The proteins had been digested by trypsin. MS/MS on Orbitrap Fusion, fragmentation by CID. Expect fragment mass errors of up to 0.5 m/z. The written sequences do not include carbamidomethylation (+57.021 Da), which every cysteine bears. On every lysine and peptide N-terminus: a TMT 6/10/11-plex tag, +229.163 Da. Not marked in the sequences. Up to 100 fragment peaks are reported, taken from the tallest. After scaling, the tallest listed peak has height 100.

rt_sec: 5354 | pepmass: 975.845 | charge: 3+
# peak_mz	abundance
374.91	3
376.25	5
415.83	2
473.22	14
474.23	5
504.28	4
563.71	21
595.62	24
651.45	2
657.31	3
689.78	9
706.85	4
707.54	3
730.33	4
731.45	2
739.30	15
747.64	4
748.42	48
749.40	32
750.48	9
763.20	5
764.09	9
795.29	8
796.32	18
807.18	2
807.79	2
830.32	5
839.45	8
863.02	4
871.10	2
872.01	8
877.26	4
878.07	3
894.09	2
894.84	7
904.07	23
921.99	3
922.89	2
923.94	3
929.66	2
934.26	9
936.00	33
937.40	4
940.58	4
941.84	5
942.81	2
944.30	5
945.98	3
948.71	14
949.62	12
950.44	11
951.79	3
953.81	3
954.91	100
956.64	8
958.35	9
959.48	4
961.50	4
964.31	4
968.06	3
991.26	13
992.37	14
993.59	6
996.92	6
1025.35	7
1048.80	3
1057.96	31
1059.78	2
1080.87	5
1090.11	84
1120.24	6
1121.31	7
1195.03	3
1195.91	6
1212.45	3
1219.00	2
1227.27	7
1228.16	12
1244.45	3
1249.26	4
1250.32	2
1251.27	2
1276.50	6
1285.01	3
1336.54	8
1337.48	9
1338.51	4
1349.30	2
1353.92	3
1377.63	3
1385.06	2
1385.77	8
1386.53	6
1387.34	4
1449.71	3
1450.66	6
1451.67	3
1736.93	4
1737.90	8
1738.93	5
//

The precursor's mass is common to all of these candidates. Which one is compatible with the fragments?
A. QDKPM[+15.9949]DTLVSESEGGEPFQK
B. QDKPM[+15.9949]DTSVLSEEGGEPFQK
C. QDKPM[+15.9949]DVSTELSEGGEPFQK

B fits best. b and y ions with a match: 22 for A, 27 for B and 22 for C.

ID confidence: 0.99
Annotated peaks: 376.25 y1, 504.28 y2, 748.42 y4, 877.26 y5, 934.26 y6, 1336.54 y10, 1449.71 y11, 473.22 b2, 595.62 b6++, 1377.63 b8, 689.78 b8++, 739.30 b9++, 795.29 b10++, 968.06 b13++, 474.23 b2 isotope, 878.07 y5 isotope